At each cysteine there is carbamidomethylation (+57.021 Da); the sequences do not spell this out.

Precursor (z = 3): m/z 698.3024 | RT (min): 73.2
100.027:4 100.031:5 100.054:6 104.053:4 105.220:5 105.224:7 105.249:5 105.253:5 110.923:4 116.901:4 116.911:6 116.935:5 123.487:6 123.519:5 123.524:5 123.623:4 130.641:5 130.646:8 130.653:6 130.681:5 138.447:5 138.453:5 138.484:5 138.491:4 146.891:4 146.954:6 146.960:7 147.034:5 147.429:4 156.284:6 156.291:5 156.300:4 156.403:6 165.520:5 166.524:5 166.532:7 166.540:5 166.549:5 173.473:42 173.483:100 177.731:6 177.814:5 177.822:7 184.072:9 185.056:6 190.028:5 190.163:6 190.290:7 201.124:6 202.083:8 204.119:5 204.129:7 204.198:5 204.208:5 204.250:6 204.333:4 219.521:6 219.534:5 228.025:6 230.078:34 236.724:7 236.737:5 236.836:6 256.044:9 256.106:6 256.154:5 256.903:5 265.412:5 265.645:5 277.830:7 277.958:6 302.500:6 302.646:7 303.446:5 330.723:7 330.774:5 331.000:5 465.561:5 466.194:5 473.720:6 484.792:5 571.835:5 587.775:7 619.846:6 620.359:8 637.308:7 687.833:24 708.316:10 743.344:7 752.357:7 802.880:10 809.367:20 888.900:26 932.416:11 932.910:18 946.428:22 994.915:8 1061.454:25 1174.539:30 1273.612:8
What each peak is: 466.194 (y3), 708.316 (y5), 809.367 (y6), 946.428 (y7), 473.720 (y7++), 1061.454 (y8), 1174.539 (y9), 587.775 (y9++), 1273.612 (y10), 637.308 (y10++), 687.833 (y11++), 752.357 (y12++), 802.880 (y13++), 888.900 (y15++), 932.416 (y16++), 230.078 (b2), 743.344 (y12-H2O++), 202.083 (a2), 104.053 (immonium M), 932.910 (y16++ iso1)
Likeliest peptide: NDSGDTETVLDHTIECMR [almost certain]
Modifications: only the fixed ones
Error: +0.8 ppm
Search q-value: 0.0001
Organism: Nitratidesulfovibrio vulgaris

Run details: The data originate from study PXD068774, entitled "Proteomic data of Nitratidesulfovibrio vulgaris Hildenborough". Organism of origin: Nitratidesulfovibrio vulgaris str. Hildenborough. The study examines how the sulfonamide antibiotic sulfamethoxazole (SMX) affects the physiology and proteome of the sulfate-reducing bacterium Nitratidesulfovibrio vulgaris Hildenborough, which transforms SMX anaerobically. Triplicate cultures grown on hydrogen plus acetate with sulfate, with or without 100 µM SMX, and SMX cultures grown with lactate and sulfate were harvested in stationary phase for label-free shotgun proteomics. Conditions of this sample: strain: Hildenborough DSM 644; material: whole cell pellet; treatment: no sulfamethoxazole; dose: 0 µM; medium: hydrogen, acetate, sulfate; time: day 31, late stationary phase; extract: tryptic digest of crude extract. Protease: trypsin. The spectra come from Orbitrap Fusion, and fragmentation was by HCD.